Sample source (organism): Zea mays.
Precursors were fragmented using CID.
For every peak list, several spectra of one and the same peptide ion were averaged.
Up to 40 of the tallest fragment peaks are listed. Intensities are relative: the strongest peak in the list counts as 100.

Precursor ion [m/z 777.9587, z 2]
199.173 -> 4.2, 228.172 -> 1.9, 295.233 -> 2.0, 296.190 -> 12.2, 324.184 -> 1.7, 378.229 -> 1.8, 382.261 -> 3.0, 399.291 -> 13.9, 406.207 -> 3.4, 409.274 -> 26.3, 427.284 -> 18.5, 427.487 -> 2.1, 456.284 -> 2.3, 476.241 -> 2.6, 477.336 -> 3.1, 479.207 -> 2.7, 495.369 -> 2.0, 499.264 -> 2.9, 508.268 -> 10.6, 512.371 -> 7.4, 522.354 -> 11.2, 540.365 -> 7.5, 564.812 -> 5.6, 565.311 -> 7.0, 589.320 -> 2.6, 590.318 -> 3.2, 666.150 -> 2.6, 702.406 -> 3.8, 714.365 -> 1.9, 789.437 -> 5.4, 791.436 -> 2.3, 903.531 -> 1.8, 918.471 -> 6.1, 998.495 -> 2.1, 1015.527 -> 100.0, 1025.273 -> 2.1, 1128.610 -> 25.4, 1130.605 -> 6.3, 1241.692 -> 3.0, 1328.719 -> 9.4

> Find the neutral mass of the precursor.
By the relation M = (m/z − 1.00728) × 2, M is 1553.903 Da.

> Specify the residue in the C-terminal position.
Arginine, written R.

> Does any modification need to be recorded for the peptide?
No reportable modification.

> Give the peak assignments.
b3-H2O at 296.190, a4 at 399.291, b4-H2O at 409.274, b4 at 427.284, y4 at 476.241, y9-H2O(2+) at 499.264, y9(2+) at 508.268, a5 at 512.371, b5-H2O at 522.354, b5 at 540.365, y10(2+) at 564.812, y10(2+) 13C at 565.311, y5 at 589.320, y6 at 702.406, y7 at 789.437, y8 at 918.471, y9-NH3 at 998.495, y9 at 1015.527, y10 at 1128.610, y11 at 1241.692, y12 at 1328.719

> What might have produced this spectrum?
LISILPESLIDSVR
ID confidence: confident, 99%
Close rivals: n/a

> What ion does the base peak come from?
For m/z 1015.527, the assignment is y9: the last 9 residues (PESLIDSVR), charge 1+.

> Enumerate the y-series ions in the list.
y4, y5, y6, y7, y8, y9, y10, y11 and y12.

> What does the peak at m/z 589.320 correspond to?
m/z 589.320 is identified as y5, representing the last 5 residues (IDSVR), charge 1+.

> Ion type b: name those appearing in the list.
b4 and b5.